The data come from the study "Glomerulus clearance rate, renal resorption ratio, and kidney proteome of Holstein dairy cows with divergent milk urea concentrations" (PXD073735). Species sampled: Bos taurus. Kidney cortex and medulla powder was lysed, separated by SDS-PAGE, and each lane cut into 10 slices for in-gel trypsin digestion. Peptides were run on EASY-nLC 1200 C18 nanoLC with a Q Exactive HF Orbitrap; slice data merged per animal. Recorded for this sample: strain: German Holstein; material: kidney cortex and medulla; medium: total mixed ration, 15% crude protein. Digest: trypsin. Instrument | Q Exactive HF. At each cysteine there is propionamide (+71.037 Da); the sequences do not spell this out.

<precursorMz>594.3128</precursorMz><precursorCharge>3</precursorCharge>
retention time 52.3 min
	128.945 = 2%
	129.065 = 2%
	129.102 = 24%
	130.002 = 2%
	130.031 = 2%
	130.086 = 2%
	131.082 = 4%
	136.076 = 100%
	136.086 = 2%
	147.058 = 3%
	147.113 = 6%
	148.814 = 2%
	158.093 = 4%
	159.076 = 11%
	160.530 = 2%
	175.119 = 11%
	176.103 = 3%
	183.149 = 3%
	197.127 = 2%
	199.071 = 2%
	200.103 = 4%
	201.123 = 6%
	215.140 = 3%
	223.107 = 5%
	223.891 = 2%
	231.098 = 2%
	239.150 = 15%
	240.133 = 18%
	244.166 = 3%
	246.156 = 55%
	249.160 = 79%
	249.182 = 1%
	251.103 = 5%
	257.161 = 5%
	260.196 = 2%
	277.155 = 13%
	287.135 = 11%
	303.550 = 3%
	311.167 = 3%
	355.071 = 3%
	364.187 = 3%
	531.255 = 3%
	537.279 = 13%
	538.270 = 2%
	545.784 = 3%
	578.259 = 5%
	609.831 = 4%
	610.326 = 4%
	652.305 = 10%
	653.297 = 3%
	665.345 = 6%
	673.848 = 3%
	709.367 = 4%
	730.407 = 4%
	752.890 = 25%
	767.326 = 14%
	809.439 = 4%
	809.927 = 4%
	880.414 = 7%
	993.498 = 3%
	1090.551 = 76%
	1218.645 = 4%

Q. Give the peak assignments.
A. y1 (175.12) | y4 (537.28) | y5 (652.31) | y6 (767.33) | y7 (880.41) | y8 (993.50) | y9 (1090.55) | y9 2+ (545.78) | y10 (1218.65) | y10 2+ (609.83) | y11 2+ (673.85) | y12 2+ (709.37) | y13 2+ (752.89) | y14 2+ (809.44) | b2 (277.16) | b3 (364.19) | y1-NH3 (158.09) | y11-NH3 2+ (665.35) | a2 (249.16) | int SA-CO (131.08) | int SA (159.08) | int AQ (200.10) | int LS (201.12) | int QK (257.16) | int SAQ (287.14) | Imm-Y (136.08)

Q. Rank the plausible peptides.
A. YLSAQKPLLDDSQFR
Posterior probability: 0.99

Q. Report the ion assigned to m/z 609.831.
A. At m/z 609.831: y10 2+, corresponding to the last 10 residues (KPLLDDSQFR), charge 2+.

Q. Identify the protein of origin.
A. Carnitine O-palmitoyltransferase 2, mitochondrial (CPT2, Q2KJB7), residues 64 to 78.

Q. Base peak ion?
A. m/z 136.076: Imm-Y, the immonium ion of tyrosine.

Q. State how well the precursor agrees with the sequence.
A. The theoretical value, m/z 594.3125, yields a relative error of +0.6 ppm.